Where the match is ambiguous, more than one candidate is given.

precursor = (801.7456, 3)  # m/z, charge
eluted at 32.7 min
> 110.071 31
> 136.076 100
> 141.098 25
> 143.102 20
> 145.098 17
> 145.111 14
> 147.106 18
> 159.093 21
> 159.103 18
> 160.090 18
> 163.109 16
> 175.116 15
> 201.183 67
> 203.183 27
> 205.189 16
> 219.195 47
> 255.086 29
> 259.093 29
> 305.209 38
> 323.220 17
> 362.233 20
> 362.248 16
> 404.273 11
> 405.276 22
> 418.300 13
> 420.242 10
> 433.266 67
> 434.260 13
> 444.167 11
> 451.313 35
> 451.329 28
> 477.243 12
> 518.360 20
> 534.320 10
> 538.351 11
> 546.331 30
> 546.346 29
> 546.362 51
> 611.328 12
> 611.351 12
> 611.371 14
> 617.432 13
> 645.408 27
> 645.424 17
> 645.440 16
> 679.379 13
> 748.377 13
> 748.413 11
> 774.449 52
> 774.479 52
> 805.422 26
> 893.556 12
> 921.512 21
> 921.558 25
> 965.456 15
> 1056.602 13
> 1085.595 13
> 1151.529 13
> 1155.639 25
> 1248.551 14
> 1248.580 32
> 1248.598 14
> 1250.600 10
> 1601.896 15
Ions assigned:
110.071  H immonium
136.076  Y immonium
159.093  W immonium
362.233  b1
405.276  a2
433.266  b2
444.167  int PWC[Carbamidomethyl]
451.313  y1
518.360  a3
546.362  b3
611.351  y2
617.432  a4
645.424  b4
748.413  y3
774.479  b5
805.422  y4
965.456  y5
1151.529  y6
1155.639  b8
1248.598  y7
Leading candidate: [iTRAQ8plex]-GALVEFYAPWC[Carbamidomethyl]GHC[Carbamidomethyl]K[iTRAQ8plex] - almost certain, 99%
Chemical formula: C96[13C]14H163N27[15N]2O27S2 | Calculated monoisotopic mass: 2402.2125 Da | Cleavages seen: 12 of 14 | Order taken from the database: F6-A8

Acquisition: Organism(s): Arachis hypogaea. Conditions of this sample: run type: fraction series; material: shell; extract: high-pH reversed-phase peptide fraction; itraq channels: mixed treatment conditions. The digesting enzyme was trypsin. MS instrument: TripleTOF 5600.